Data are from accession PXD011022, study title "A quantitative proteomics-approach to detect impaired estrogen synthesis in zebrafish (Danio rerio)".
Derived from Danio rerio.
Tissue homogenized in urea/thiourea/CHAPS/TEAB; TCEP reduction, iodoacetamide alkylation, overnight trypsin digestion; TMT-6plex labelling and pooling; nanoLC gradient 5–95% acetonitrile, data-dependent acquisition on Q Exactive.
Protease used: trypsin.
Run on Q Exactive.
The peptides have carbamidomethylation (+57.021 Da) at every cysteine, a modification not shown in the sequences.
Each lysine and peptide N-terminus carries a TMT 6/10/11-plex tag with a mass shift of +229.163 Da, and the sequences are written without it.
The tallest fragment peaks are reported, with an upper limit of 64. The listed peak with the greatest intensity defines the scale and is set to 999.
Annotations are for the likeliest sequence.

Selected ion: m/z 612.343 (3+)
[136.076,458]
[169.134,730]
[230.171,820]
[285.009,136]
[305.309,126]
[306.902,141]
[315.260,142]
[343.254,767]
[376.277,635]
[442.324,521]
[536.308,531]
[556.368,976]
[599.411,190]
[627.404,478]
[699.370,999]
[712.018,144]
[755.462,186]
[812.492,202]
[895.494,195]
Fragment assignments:
y3 699.370
b3 556.368
tag ion 230.171
b1 343.254
y1 376.277
y2 536.308
b2 442.324
b4 627.404
immonium Y 136.076
b6 812.492
y5 895.494
a4 599.411
b5 755.462
a1 315.260
Best hit: LVNAQGQPVYCK [99%]
Chemical formula: C76[13C]8H137N19[15N]2O22S
Theoretical neutral mass: 1834.0177 Da
Explained intensity: 85%
Bonds covered: 10 of 11
Source protein: Catalase (cat, Q9PT92)
Order not fixed by the main ion series: P8-V9